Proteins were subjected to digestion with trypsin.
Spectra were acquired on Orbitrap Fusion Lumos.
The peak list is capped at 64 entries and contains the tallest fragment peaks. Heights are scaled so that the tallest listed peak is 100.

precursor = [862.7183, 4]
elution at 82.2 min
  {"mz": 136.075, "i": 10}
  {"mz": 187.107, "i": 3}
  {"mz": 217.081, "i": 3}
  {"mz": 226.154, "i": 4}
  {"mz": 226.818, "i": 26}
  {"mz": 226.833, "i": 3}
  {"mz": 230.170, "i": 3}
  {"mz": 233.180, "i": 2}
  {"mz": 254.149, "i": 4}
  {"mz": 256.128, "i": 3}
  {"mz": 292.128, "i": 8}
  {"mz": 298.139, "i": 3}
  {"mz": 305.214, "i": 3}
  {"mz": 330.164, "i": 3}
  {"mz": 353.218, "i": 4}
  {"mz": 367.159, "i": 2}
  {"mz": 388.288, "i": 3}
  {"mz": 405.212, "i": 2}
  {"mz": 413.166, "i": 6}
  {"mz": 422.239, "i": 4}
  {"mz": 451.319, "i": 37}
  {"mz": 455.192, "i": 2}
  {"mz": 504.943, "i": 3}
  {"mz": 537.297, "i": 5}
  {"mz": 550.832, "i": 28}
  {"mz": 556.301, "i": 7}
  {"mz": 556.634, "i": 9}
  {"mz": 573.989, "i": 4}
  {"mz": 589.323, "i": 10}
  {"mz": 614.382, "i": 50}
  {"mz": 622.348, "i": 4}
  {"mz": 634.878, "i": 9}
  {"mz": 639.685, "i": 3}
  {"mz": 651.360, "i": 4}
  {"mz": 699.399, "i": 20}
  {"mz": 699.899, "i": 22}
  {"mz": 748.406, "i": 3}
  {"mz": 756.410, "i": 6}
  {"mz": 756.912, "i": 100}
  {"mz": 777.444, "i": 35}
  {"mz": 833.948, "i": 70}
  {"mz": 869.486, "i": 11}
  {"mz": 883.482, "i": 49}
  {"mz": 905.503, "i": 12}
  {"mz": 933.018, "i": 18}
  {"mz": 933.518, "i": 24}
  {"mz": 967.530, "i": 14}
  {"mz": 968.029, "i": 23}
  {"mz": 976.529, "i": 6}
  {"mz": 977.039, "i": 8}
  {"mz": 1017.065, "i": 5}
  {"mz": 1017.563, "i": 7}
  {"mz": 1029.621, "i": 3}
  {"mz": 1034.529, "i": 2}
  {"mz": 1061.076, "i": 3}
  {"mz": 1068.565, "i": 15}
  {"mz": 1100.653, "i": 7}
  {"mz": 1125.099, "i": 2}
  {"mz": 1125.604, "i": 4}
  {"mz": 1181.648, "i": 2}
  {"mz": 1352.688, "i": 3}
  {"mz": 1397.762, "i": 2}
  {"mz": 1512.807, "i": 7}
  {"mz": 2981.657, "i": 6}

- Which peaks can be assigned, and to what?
    451.319 y1
  614.382 y2
  777.444 y3
  905.503 y4
  1068.565 y5
  1181.648 y6
  1029.621 b3
  1100.653 b4
  550.832 b4(2+)
  634.878 b6(2+)
  699.399 b7(2+)
  1512.807 b8
  756.912 b8(2+)
  833.948 b10(2+)
  883.482 b11(2+)
  933.018 b12(2+)
  976.529 b13(2+)
  967.530 b13-H2O(2+)
  1017.065 b14-H2O(2+)
  1017.563 b14-NH3(2+)
  1061.076 b15-NH3(2+)
  1125.099 b16-H2O(2+)
  187.107 internal VS
  217.081 internal SE
  254.149 internal PGV
  292.128 internal YQ
  298.139 internal PAE
  330.164 internal SEI
  353.218 internal PGVV
  405.212 internal IYQ
  413.166 internal PAED
  455.192 internal YQY
  136.075 immonium Y
  305.214 cleaved tag
  699.899 b7(2+) isotope
  933.518 b12(2+) isotope
  968.029 b13-H2O(2+) isotope
  977.039 b13(2+) isotope
  1125.604 b16-H2O(2+) isotope

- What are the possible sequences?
  (+304.21)-K(+304.21)EYAPAEDPGVVSVSEIYQYYK(+304.21) - 0.99

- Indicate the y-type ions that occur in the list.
  y1, y2, y3, y4, y5 and y6.